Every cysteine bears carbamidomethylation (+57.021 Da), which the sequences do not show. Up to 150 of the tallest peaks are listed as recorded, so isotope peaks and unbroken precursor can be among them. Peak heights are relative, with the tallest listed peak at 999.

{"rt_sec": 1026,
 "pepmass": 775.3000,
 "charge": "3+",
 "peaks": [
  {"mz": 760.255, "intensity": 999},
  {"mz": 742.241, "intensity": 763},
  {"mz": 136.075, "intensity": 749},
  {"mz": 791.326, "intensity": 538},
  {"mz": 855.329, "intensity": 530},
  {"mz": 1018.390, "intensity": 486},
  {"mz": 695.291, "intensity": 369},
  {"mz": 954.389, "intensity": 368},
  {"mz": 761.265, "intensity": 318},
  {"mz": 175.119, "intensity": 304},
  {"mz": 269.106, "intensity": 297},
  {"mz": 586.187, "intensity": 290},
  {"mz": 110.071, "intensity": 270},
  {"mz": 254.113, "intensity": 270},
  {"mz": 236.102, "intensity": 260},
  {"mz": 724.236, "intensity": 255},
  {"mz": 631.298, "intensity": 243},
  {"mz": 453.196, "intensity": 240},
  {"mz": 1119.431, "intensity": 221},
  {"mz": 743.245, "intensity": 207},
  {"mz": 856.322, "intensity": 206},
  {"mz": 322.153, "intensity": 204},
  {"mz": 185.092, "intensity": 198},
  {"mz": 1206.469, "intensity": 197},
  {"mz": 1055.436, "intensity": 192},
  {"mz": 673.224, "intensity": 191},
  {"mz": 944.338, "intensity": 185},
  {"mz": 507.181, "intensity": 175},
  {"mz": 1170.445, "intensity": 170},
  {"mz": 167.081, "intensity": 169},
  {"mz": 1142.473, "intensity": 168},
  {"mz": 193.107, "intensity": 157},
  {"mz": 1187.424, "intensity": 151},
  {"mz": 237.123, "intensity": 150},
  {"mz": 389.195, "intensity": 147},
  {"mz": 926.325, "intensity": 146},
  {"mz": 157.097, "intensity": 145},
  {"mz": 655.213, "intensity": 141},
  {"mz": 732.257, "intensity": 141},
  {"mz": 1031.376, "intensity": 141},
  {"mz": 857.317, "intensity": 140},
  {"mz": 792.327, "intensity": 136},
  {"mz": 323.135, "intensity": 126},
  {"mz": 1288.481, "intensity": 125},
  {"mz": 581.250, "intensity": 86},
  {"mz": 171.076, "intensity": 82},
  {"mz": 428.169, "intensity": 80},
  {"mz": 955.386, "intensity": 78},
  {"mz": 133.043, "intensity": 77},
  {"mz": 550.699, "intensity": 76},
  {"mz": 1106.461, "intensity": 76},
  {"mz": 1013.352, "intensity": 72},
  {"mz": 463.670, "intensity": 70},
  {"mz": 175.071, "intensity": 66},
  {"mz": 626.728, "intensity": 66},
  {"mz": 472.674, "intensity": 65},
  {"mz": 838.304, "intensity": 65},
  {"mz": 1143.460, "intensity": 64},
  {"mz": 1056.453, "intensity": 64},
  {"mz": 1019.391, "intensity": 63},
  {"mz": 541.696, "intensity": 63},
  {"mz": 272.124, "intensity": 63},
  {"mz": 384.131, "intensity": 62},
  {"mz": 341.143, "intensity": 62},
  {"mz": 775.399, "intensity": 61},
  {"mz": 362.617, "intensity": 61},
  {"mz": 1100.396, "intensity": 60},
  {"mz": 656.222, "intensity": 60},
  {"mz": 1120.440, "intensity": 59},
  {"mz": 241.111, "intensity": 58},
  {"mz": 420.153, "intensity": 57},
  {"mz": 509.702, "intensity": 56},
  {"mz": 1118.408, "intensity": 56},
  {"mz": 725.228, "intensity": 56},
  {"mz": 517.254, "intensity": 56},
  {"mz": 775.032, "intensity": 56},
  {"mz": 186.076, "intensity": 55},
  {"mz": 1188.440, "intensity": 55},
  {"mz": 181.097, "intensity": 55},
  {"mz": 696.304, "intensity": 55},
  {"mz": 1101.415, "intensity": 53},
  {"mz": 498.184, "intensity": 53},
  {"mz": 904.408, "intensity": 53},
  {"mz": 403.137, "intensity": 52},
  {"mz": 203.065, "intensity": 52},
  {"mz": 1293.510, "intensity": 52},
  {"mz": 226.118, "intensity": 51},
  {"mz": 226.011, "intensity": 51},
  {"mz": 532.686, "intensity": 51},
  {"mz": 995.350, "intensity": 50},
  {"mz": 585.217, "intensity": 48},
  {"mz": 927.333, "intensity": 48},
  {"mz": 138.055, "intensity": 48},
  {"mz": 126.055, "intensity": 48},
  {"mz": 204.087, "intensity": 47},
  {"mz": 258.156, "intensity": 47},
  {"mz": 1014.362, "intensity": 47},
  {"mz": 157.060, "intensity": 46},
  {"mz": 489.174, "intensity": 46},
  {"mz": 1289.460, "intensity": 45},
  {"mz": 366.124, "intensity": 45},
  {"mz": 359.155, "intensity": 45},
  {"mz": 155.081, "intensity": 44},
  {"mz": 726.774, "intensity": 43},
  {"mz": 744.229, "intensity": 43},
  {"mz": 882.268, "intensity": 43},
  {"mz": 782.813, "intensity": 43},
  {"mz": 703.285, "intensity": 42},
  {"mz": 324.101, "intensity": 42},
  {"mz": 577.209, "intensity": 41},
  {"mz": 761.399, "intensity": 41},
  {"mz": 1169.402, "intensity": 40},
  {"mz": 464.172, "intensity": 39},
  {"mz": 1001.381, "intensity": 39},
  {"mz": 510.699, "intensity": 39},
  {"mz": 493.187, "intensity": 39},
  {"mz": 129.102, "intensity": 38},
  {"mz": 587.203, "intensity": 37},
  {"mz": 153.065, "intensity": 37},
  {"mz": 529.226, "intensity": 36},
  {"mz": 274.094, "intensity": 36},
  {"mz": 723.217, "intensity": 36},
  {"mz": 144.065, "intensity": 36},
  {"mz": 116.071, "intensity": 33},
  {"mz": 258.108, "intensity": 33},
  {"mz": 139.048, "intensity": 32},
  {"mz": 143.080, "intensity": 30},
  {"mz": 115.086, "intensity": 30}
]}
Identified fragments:
m/z 175.119: y1+
m/z 322.153: y2+
m/z 453.196: y3+
m/z 581.250: y4+
m/z 695.291: y5+
m/z 855.329: y6+
m/z 428.169: y6++
m/z 1018.390: y7+
m/z 509.702: y7++
m/z 1119.431: y8+
m/z 1206.469: y9+
m/z 1293.510: y10+
m/z 782.813: y13++
m/z 269.106: b2+
m/z 384.131: b3+
m/z 586.187: b5+
m/z 673.224: b6+
m/z 760.255: b7+
m/z 944.338: b9+
m/z 472.674: b9++
m/z 1031.376: b10+
m/z 1118.408: b11+
m/z 258.156: y2-CH4SO+
m/z 153.065: y2-NH3++
m/z 389.195: y3-CH4SO+
m/z 517.254: y4-CH4SO+
m/z 631.298: y5-CH4SO+
m/z 791.326: y6-CH4SO+
m/z 838.304: y6-NH3+
m/z 954.389: y7-CH4SO+
m/z 1001.381: y7-NH3+
m/z 1055.436: y8-CH4SO+
m/z 1101.415: y8-H2O+
m/z 1142.473: y9-CH4SO+
m/z 366.124: b3-H2O+
m/z 655.213: b6-H2O+
m/z 742.241: b7-H2O+
m/z 420.153: b8-H2O++
m/z 926.325: b9-H2O+
m/z 463.670: b9-H2O++
m/z 1013.352: b10-H2O+
m/z 507.181: b10-H2O++
m/z 1100.396: b11-H2O+
m/z 550.699: b11-H2O++
m/z 1187.424: b12-H2O+
m/z 1288.481: b13-H2O+
m/z 241.111: a2+
m/z 732.257: a7+
m/z 157.060: int SS-H2O
m/z 157.097: int SP-CO
m/z 167.081: int SP-H2O
m/z 175.071: int SS
m/z 185.092: int SP
m/z 203.065: int DS
m/z 254.113: int SSP-H2O
m/z 272.124: int SSP
m/z 324.101: int YC
m/z 359.155: int SSPS
m/z 403.137: int CNQ
m/z 110.071: imm H
m/z 133.043: imm C(cam)
m/z 136.075: imm Y
m/z 464.172: b9-H2O++ 13C
m/z 656.222: b6-H2O+ 13C
m/z 743.245: b7-H2O+ 13C
m/z 761.265: b7+ 13C
m/z 792.327: y6-CH4SO+ 13C
m/z 927.333: b9-H2O+ 13C
m/z 955.386: y7-CH4SO+ 13C
m/z 1014.362: b10-H2O+ 13C
m/z 1019.391: y7+ 13C
m/z 1120.440: y8+ 13C
Best hit: HMDSDSSPSSSSTYCNQMM[+15.9949]R (moderate); else HMDSDSSPSSSSTYCNQM[+15.9949]MR (very low)
Protein match: Ribonuclease pancreatic (RNASE1, P07998) | Precursor neutral mass: 2322.878 Da

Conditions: The sample under study is from Homo sapiens. Sample conditions: material: urine; clinical group: healthy; extract: protein fraction (ultrafiltration retentate, digested); fraction: fraction 6; method: LC-MS/MS, Q Exactive. Fragmentation used: HCD.